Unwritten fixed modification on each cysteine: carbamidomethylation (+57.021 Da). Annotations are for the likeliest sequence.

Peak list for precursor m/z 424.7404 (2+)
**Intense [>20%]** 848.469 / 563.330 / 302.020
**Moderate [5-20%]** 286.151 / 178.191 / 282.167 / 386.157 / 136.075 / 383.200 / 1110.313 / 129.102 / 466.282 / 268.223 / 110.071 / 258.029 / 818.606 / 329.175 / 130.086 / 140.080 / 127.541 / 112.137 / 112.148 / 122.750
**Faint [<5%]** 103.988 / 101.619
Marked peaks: none
Potential peptides: no reliable match
Precursor neutral mass: 847.466 Da

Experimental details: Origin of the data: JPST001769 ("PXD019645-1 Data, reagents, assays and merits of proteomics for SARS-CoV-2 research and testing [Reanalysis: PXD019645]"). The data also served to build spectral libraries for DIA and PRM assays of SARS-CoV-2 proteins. The proteins had been digested by trypsin. Source instrument: Orbitrap Fusion Lumos.